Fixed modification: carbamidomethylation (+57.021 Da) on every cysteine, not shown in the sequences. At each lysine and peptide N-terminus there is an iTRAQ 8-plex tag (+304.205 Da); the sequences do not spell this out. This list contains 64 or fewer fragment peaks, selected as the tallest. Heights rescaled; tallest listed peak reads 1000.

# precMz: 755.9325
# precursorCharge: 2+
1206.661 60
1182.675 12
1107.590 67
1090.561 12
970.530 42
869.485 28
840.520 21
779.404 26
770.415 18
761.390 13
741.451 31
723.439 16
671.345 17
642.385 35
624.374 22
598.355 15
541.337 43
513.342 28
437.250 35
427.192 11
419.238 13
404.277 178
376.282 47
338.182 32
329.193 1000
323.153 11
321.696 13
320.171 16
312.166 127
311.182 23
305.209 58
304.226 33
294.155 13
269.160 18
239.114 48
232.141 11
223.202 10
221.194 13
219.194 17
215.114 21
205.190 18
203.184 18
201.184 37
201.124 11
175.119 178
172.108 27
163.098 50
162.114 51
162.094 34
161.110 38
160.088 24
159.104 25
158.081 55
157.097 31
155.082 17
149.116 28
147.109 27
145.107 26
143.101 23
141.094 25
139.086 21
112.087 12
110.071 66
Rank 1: VHTVVLNDPGR
Confidence in the match: 99%
Elemental formula: C59[13C]7H111N20[15N]O19 | Calculated monoisotopic mass: 1509.8570 Da | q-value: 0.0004 | Protein: Photosystem II CP47 reaction center protein (psbB, A0A6B9XNA4) | Organism: Phaeodactylum tricornutum | Residues the ladder does not order: L6-D8
Annotation:
y1 +R 175.12
y2 +G 232.14
y3 +P 329.19
y6 +LND 671.35
y7 +V 770.42
y8 +V 869.49
y9 +T 970.53
y10 +H 1107.59
b1 +V 404.28
b2 +H 541.34
b3 +T 642.39
b4 +V 741.45
b5 +V 840.52
b8 +LND 1182.68
y2-NH3 215.11
y3-H2O 311.18
y3-NH3 312.17
y4-NH3 427.19
y10-NH3 1090.56
b3-H2O 624.37
b4-H2O 723.44
a1 376.28
a2 513.34
internal-PG 155.08
internal-TV 201.12
internal-HT 239.11
internal-HTV-H2O 320.17
internal-HTV 338.18
internal-HTVV 437.25
immonium H 110.07
immonium R-NH3 112.09

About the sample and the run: Organism: Phaeodactylum tricornutum. Conditions of this sample: material: cells. The proteins had been digested by trypsin. MS/MS acquired on LTQ Orbitrap Velos.